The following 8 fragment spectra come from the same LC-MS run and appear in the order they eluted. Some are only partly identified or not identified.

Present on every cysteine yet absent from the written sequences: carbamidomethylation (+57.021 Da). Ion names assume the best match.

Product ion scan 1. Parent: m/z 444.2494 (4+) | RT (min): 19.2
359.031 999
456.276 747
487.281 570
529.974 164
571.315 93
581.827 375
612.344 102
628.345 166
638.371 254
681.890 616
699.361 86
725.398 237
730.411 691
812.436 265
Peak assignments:
* 456.28 = y7++
* 581.83 = y9++ +HN
* 638.37 = y10++ +L
* 681.89 = y11++ +S
* 730.41 = y12++ +P
* 487.28 = y12+++
* 529.97 = y13+++ +K
* 612.34 = b6+
Likeliest peptide: ADKPSLHNPLLRQER
How sure: 0.90
Alternatives: none
Mods: none
Theoretical neutral mass: 1772.9646 Da
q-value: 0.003

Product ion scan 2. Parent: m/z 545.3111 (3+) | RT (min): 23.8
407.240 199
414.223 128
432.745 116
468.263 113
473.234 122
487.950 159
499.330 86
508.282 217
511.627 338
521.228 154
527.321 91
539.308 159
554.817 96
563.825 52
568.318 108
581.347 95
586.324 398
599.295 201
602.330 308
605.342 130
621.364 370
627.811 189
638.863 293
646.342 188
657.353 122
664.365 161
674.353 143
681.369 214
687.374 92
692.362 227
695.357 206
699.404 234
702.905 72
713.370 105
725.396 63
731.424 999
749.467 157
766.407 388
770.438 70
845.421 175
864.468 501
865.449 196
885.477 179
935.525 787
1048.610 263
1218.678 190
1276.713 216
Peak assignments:
* 508.28 = y4+
* 621.36 = y5+ +L
* 749.47 = y6+ +K
* 864.47 = y7+ +D
* 432.75 = y7++
* 935.53 = y8+ +A
* 468.26 = y8++
* 1048.61 = y9+ +I
* 581.35 = y10++ +L
* 1276.71 = y11+ +D
* 638.86 = y11++
* 702.91 = y12++ +K
* 731.42 = y13++ +G
* 487.95 = y13+++
* 511.63 = y14+++ +A
* 473.23 = b5+
* 586.32 = b6+ +L
* 699.40 = b7+ +I
* 770.44 = b8+ +A
* 885.48 = b9+ +D
* 563.83 = b11++ +KL
* 568.32 = b6-H2O+
* 554.82 = b11-H2O++
* 605.34 = b12-H2O++
* 687.37 = b13-NH3++
* 539.31 = precursor-H2O+++
Likeliest peptide: TAGKDLIADKLTYPK
How sure: 0.99
Alternatives: none
Mods: none
Theoretical neutral mass: 1632.9087 Da
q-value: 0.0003

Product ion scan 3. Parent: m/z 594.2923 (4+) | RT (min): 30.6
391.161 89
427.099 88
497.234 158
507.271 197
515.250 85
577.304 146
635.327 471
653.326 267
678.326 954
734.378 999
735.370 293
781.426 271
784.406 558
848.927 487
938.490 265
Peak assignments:
* 653.33 = y5+
* 781.43 = y6+ +K
* 577.30 = y9++ +DEK
* 678.33 = y11++ +SD
* 784.41 = y13++ +VL
* 848.93 = y14++ +E
* 515.25 = b5+
* 635.33 = y5-H2O+
* 497.23 = b5-H2O+
Likeliest peptide: EISNAYEVLSDDEKKSLYDR
How sure: 0.90
Alternatives: none
Mods: none
Theoretical neutral mass: 2373.1336 Da
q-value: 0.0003

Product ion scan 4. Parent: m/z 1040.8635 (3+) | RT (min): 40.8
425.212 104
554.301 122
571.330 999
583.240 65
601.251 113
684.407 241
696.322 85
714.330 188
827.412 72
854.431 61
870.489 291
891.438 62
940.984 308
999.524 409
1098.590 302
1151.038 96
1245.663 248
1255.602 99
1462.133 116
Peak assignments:
* 571.33 = y5+
* 684.41 = y6+ +I
* 870.49 = y7+ +W
* 999.52 = y8+ +E
* 1098.59 = y9+ +V
* 1245.66 = y10+ +F
* 601.25 = b5+
* 714.33 = b6+ +I
* 827.41 = b7+ +L
* 554.30 = y5-NH3+
* 583.24 = b5-H2O+
* 696.32 = b6-H2O+
* 425.21 = internal-PNNV
Likeliest peptide: EVDEQILNIQNKNSSYFVEWIPNNVK
How sure: 0.90
Alternatives: none
Mods: none
Theoretical neutral mass: 3119.5564 Da
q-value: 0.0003

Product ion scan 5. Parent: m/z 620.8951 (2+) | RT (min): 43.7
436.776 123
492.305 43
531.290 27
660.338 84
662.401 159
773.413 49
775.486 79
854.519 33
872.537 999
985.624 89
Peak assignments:
* 662.40 = y6+
* 775.49 = y7+ +I
* 872.54 = y8+ +P
* 436.78 = y8++
* 985.62 = y9+ +L
Likeliest peptide: VGVLPIGLGFLR
How sure: 0.90
Alternatives: none
Mods: none
Theoretical neutral mass: 1239.7703 Da
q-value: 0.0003

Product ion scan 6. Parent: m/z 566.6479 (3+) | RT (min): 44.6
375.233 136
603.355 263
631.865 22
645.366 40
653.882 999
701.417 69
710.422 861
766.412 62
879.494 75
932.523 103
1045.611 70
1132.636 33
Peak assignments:
* 375.23 = y3+ +SLR
* 603.36 = y5+ +LD
* 766.41 = y6+ +Y
* 879.49 = y7+ +L
* 653.88 = y11++
* 710.42 = y12++ +I
* 932.52 = b8+
* 645.37 = y11-NH3++
* 701.42 = y12-H2O++
Likeliest peptide: DYITGLRLYLDSLR
How sure: 0.90
Alternatives: none
Mods: none
Theoretical neutral mass: 1696.9148 Da
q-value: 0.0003

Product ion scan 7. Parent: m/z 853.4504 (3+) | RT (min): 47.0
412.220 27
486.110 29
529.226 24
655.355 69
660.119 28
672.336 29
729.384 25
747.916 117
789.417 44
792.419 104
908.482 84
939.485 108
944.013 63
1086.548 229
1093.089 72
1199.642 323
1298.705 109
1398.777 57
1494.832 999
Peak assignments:
* 655.36 = y5+
* 792.42 = y6+ +H
* 939.49 = y7+ +F
* 1086.55 = y8+ +F
* 1199.64 = y9+ +L
* 1298.71 = y10+ +V
* 1494.83 = y12+ +PV
* 747.92 = y12++
* 908.48 = y15++ +GTY
* 944.01 = y16++ +A
* 672.34 = b6+
Likeliest peptide: ITCPTVAGTYPVVLFFHGFYLR
How sure: 0.90
Alternatives: none
Mods: only the fixed ones
Theoretical neutral mass: 2557.3192 Da
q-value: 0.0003

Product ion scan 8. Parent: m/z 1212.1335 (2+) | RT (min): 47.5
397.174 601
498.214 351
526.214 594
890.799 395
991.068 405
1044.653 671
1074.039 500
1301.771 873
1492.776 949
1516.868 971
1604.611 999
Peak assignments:
* 1044.65 = y10+
* 1301.77 = y12+ +EK
* 1516.87 = y14+ +SQ
* 397.17 = b4+
* 526.21 = b5+ +E
Likeliest peptide: [Gln->pyro-Glu]-QADVESFFSQEKPVYVILAAAK
How sure: 0.60
Alternatives: none

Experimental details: Organism of origin: Arabidopsis thaliana. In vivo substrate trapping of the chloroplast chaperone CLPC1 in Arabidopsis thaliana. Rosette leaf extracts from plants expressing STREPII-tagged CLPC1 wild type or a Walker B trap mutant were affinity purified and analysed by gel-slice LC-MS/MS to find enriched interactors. The peptides come from proteins digested with trypsin. Measured on Q Exactive.